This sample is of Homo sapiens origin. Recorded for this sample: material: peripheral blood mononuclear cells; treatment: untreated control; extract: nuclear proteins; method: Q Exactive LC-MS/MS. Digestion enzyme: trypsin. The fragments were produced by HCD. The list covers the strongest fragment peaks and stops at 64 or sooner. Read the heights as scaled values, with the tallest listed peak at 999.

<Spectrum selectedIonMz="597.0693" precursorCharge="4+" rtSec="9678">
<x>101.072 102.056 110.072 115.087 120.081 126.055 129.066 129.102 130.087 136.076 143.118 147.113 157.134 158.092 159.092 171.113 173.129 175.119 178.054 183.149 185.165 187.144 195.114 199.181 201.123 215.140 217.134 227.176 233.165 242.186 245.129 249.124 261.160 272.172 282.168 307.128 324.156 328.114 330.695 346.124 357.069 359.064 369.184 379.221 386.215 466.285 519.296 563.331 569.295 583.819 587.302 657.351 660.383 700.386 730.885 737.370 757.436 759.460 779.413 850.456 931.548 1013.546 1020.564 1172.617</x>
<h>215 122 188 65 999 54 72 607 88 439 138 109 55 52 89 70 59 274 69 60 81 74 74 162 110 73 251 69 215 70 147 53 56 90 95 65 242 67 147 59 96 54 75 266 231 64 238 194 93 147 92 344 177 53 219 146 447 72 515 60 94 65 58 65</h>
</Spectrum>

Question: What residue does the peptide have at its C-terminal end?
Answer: Arginine, written R.

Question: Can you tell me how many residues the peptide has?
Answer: It has 20 residues.

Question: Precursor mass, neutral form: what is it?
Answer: The m/z less the proton mass (1.00728), all multiplied by 4, is 2384.248 Da.

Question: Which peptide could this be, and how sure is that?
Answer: LKDETLQPFFEGLLPRDNPR (99%)

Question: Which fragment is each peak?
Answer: 101.072: imm(Q) | 102.056: imm(E) | 120.081: imm(F) | 158.092: y_1-NH3 | 175.119: y_1 | 242.186: b_2 | 272.172: y_2 | 328.114: internal DET-H2O | 346.124: internal DET | 369.184: y_3-NH3 | 386.215: y_3 | 519.296: y_9^2 | 569.295: b_5-H2O | 583.819: y_10^2 | 587.302: b_5 | 657.351: y_5 | 700.386: b_6 | 730.885: y_12^2 | 737.370: y_6-NH3 | 779.413: y_13^2 | 850.456: y_7-NH3 | 1020.564: y_9-NH3

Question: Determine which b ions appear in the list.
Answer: b2, b5 and b6.

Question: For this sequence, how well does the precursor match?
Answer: Calc. m/z 597.0695, error -0.3 ppm.